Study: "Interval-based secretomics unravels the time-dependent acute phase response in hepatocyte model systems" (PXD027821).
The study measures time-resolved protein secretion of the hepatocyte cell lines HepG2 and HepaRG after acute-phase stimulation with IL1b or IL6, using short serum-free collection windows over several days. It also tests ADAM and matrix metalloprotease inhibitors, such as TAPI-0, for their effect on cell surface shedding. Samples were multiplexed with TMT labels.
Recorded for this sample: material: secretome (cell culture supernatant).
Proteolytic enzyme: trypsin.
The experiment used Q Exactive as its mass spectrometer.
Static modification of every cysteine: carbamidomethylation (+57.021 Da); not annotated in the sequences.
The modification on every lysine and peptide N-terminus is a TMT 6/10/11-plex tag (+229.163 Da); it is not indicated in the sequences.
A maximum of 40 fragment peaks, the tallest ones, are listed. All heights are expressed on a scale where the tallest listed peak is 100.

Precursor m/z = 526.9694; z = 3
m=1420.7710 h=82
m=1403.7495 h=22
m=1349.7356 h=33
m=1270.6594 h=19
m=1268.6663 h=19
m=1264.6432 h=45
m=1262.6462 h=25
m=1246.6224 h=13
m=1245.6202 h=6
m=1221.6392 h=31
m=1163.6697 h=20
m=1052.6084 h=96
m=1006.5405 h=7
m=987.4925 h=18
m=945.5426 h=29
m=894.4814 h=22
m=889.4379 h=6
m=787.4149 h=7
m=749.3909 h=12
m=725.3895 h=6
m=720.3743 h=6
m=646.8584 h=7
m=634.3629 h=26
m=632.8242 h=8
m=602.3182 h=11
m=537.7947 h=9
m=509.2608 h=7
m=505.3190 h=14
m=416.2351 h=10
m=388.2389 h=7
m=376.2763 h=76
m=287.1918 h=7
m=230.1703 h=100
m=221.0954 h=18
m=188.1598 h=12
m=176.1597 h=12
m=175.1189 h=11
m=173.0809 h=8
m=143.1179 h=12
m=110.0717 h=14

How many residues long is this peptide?
A total of 8 residues.

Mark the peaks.
y1 376.2763; y2 505.3190; y3 634.3629; y4 749.3909; y6 1163.6697; y7++ 646.8584; b1 287.1918; b2 416.2351; b5 945.5426; b6++ 537.7947; b7++ 602.3182; a2 388.2389; cleaved tag 230.1703

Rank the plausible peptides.
GEGKDEEK (99%)

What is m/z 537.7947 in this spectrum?
Peak at m/z 537.7947, assigned b6++: the first 6 residues (GEGKDE), charge 2+.